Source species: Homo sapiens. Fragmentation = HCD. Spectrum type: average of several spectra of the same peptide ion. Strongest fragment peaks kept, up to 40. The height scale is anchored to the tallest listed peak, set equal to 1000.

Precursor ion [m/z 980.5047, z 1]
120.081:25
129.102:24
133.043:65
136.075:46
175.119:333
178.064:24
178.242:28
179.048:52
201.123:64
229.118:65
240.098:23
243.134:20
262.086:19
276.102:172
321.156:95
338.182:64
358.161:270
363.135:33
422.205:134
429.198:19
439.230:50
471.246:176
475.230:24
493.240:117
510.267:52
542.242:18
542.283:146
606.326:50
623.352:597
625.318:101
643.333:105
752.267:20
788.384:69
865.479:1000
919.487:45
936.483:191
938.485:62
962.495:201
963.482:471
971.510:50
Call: DIEIATYR - 50% / DLEIATYR - 50%
The sequence fits with Ile and with Leu.
Peak labels under the best match: [(136.075, "Imm-Y"), (175.119, "y1"), (201.123, "a2"), (229.118, "b2"), (243.134, "int(IE)"), (338.182, "y2"), (358.161, "b3"), (439.230, "y3"), (471.246, "b4"), (493.240, "y4-17"), (510.267, "y4"), (542.283, "b5"), (606.326, "y5-17"), (623.352, "y5"), (625.318, "b6-18"), (643.333, "b6"), (788.384, "b7-18"), (865.479, "y7"), (962.495, "precursor-18"), (963.482, "precursor-17")]